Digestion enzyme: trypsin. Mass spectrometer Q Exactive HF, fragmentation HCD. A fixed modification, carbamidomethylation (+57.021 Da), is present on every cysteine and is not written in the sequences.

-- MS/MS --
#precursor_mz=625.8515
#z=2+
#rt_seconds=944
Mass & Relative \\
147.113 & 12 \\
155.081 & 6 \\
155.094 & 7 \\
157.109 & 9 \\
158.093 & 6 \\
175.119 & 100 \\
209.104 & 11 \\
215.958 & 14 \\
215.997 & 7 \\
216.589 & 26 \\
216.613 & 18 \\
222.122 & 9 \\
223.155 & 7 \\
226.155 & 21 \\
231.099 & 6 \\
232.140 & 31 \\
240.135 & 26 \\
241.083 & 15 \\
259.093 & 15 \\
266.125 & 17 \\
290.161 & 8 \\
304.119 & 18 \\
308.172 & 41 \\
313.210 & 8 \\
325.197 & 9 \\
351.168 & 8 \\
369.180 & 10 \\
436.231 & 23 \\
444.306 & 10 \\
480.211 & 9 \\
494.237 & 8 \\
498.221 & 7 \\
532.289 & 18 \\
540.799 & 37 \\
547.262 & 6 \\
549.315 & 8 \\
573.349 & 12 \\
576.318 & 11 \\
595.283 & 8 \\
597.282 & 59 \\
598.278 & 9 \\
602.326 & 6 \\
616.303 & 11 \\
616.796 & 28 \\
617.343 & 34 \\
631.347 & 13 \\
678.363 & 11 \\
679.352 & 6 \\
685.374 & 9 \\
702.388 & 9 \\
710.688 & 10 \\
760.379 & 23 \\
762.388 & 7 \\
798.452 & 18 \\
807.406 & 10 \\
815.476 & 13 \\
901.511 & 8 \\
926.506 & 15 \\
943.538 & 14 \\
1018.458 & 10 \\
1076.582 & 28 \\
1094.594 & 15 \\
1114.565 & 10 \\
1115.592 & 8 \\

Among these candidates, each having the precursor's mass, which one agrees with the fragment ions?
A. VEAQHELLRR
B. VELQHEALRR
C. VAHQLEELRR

Choose C, VAHQLEELRR. How many b and y ions match? 5 for A, 5 for B and 14 for C.

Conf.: almost certain, 99%
Fragment annotation: 157.109 [y1-H2O]; 158.093 [y1-NH3]; 175.119 [y1]; 209.104 [int(AH)]; 231.099 [int(EE-CO)]; 241.083 [int(EE-H2O)]; 259.093 [int(EE)]; 266.125 [int(HQ)]; 290.161 [b3-H2O]; 308.172 [b3]; 313.210 [y2-H2O]; 436.231 [b4]; 444.306 [y3]; 532.289 [b5-NH3]; 540.799 [y8++]; 549.315 [b5]; 573.349 [y4]; 576.318 [y9++]; 617.343 [prec-NH3++]; 678.363 [b6]; 685.374 [y5-NH3]; 702.388 [y5]; 798.452 [y6-NH3]; 807.406 [b7]; 815.476 [y6]; 926.506 [y7-NH3]; 943.538 [y7]; 1076.582 [b9]